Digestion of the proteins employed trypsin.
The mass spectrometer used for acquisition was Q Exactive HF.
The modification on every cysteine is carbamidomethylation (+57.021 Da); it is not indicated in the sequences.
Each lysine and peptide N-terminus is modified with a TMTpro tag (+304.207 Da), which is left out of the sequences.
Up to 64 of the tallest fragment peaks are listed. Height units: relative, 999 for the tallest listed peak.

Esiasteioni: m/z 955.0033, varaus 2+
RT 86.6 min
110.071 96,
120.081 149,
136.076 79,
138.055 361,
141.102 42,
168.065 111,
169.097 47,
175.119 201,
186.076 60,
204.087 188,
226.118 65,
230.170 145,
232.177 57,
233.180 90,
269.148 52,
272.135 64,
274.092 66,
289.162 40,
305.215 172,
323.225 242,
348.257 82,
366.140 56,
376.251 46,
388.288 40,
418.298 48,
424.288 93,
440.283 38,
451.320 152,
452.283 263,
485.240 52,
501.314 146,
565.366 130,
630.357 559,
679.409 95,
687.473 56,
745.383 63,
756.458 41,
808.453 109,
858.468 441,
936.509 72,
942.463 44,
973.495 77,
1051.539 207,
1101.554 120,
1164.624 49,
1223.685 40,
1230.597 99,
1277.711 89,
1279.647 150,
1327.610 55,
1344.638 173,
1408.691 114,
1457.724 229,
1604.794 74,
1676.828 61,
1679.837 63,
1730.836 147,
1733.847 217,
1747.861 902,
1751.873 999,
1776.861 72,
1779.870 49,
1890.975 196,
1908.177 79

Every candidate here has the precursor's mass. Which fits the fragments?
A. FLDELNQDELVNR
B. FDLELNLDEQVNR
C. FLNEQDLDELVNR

FLNEQDLDELVNR (C). b and y ions that find a matching peak: 12 for A, 4 for B and 20 for C.

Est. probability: 0.99
What each peak is: 175.119 y1, 289.162 y2, 501.314 y4, 630.357 y5, 745.383 y6, 858.468 y7, 973.495 y8, 1101.554 y9, 1230.597 y10, 1344.638 y11, 1457.724 y12, 452.283 b1, 565.366 b2, 679.409 b3, 808.453 b4, 936.509 b5, 1051.539 b6, 1164.624 b7, 1279.647 b8, 1408.691 b9, 272.135 y2-17, 1327.610 y11-17, 424.288 a1, 120.081 immonium F, 305.215 cleaved tag